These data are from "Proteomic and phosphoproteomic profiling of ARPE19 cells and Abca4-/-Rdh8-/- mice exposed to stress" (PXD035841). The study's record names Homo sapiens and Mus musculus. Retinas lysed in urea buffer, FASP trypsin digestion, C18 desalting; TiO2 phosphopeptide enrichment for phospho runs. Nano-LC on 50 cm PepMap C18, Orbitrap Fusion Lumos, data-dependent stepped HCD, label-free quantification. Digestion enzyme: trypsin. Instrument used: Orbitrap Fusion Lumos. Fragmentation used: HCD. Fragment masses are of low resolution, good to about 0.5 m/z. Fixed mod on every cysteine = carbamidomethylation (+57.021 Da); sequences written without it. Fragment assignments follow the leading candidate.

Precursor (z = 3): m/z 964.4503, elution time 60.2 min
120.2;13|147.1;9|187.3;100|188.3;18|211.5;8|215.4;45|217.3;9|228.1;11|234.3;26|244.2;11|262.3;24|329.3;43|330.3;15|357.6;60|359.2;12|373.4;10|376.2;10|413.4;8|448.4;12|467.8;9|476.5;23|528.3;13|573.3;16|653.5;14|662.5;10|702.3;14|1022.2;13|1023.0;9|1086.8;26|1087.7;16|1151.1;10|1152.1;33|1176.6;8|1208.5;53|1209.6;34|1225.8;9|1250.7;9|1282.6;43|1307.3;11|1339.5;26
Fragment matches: a2 = 187.3, y3 = 357.6, y21++ = 1208.5, b2 = 215.4, b3 = 329.3, y19++ = 1086.8, b4 = 476.5, y6 = 653.5, imm(F) = 120.2, y18++ = 1022.2, a4 = 448.4, b23-H2O++ = 1307.3, y11++ = 662.5, y20++ = 1151.1, y1 = 147.1
Sequence: TLNFNEEGDAEEAM(+15.99)VDNWRPAQPLK with an M+1 precursor
Match probability: 0.75
Also possible: TLNFN(+0.98)EEGDAEEAM(+15.99)VDNWRPAQPLK, 0.10
From protein: Carbonic anhydrase 2 (Ca2, P00920) | Position in protein: 227-251